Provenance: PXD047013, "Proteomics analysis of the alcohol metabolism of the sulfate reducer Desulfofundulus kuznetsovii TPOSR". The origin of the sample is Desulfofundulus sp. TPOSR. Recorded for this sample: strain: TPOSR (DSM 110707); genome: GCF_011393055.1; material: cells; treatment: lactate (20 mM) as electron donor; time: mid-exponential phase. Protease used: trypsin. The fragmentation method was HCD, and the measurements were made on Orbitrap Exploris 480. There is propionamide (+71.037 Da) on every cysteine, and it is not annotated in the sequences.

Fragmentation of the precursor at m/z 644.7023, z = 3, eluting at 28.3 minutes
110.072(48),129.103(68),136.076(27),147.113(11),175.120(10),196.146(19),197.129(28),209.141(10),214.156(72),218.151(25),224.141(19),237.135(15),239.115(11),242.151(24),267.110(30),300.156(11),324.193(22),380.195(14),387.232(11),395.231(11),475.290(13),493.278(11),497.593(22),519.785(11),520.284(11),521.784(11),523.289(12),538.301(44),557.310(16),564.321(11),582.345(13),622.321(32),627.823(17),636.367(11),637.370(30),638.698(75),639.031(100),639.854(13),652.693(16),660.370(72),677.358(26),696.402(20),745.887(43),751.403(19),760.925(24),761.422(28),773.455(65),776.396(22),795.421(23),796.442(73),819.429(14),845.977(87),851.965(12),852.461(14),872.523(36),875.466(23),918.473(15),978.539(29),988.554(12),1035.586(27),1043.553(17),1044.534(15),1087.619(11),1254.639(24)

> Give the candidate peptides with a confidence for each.
1) QIVAELDKYVIGQKEAK (confidence 99%)

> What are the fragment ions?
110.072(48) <?>,129.103(68) <y(1)-H2O>,136.076(27) <immonium Y>,147.113(11) <y(1)>,175.120(10) <?>,196.146(19) <?>,197.129(28) <?>,209.141(10) <?>,214.156(72) <a(2)>,218.151(25) <y(2)>,224.141(19) <b(2)-H2O>,237.135(15) <?>,239.115(11) <?>,242.151(24) <b(2)>,267.110(30) <?>,300.156(11) <internal-VAE>,324.193(22) <b(3)-NH3>,380.195(14) <?>,387.232(11) <y(7)++>,395.231(11) <b(4)-NH3>,475.290(13) <y(4)>,493.278(11) <?>,497.593(22) <?>,519.785(11) <?>,520.284(11) <?>,521.784(11) <b(9)-H2O++>,523.289(12) <b(5)-H2O>,538.301(44) <?>,557.310(16) <?>,564.321(11) <y(15)+++>,582.345(13) <y(10)++>,622.321(32) <?>,627.823(17) <?>,636.367(11) <?>,637.370(30) <?>,638.698(75) <precursor-H2O+++>,639.031(100) <precursor-NH3+++>,639.854(13) <y(11)++>,652.693(16) <?>,660.370(72) <y(6)>,677.358(26) <?>,696.402(20) <y(12)++>,745.887(43) <?>,751.403(19) <b(7)-H2O>,760.925(24) <y(13)++>,761.422(28) <y(13)++ 13C>,773.455(65) <y(7)>,776.396(22) <?>,795.421(23) <?>,796.442(73) <y(14)++>,819.429(14) <?>,845.977(87) <y(15)++>,851.965(12) <?>,852.461(14) <?>,872.523(36) <y(8)>,875.466(23) <?>,918.473(15) <?>,978.539(29) <?>,988.554(12) <?>,1035.586(27) <y(9)>,1043.553(17) <b(9)-NH3>,1044.534(15) <?>,1087.619(11) <?>,1254.639(24) <?>